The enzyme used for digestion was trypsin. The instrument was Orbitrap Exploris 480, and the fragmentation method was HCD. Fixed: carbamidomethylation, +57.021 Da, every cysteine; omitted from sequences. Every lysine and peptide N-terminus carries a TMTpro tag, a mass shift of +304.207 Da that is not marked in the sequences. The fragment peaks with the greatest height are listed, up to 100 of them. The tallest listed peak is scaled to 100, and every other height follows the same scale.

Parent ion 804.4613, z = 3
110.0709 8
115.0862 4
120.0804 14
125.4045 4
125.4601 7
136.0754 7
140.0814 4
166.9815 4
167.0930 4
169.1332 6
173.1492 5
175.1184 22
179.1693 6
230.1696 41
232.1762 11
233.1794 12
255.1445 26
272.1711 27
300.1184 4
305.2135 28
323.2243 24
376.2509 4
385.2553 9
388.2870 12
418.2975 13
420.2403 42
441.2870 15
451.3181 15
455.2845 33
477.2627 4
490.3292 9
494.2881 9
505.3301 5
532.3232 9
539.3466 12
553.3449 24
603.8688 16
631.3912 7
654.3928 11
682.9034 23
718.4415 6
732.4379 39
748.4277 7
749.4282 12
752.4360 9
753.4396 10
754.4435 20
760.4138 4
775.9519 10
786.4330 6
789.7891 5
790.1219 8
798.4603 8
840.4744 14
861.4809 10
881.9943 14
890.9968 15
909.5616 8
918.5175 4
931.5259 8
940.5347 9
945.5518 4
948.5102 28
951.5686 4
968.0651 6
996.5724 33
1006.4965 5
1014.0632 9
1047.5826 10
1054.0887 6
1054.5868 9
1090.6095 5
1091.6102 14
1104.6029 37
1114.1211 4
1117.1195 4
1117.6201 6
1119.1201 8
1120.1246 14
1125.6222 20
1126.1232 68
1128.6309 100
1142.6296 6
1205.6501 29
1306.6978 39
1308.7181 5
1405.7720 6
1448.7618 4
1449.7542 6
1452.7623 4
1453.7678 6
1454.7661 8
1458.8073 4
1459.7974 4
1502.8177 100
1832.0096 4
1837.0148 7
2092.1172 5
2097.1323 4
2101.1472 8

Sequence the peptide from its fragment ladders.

The precursor ion (m/z 804.4613, charge 3+) has a neutral mass of 2410.362 Da.

Starting from water plus a proton (19.018), the y series reads from the C-terminus:
y1 175.1184: +156.1006 = R
y2 272.1711: +97.0527 = P
y3 385.2553: +113.0842 = L/I
y4 532.3232: +147.0679 = F
y5 631.3912: +99.0680 = V
y6 732.4379: +101.0467 = T
y7 861.4809: +129.0430 = E
y8 948.5102: +87.0293 = S
y9 1047.5826: +99.0724 = V
y10 1104.6029: +57.0203 = G
y11 1205.6501: +101.0472 = T
y12 1306.6978: +101.0477 = T
y13 1405.7720: +99.0742 = V
y14 1502.8177: +97.0457 = P
How far from the last y ion to MH+? 908.55 = a gap that this step does not resolve

The b ions, taken from the N-terminus, build up from a proton (1.007):
b1 420.2403: +419.2330 = a gap consistent with D, after taking off the terminal +304.21
b2 477.2627: +57.0224 = G
b3 909.5616: +432.2989 = K(+304.21)

These steps get as far as <gap 419.2330>GKPVTTGVSETVFLPR, leaving the gaps open. L stands for leucine or isoleucine, which have the same mass.

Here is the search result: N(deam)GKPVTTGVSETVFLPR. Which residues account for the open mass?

(tmtpro)-N(deam) accounts for the 419.2330 gap (calc. 419.234).
Peptide mass: 2410.372 Da (calculated).

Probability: 0.99
Assignments:
175.1184: y1
272.1711: y2
385.2553: y3
532.3232: y4
631.3912: y5
732.4379: y6
861.4809: y7
948.5102: y8
1047.5826: y9
1104.6029: y10
1205.6501: y11
1306.6978: y12
1405.7720: y13
1502.8177: y14
968.0651: y15^2
996.5724: y16^2
420.2403: b1
477.2627: b2
909.5616: b3
455.2845: b3^2
553.3449: b5^2
603.8688: b6^2
654.3928: b7^2
682.9034: b8^2
775.9519: b10^2
840.4744: b11^2
890.9968: b12^2
940.5347: b13^2
1014.0632: b14^2
255.1445: y2-17
881.9943: b12-18^2
931.5259: b13-18^2
798.4603: parent-18^3
490.3292: internal GK
120.0804: imm(F)
305.2135: tag ion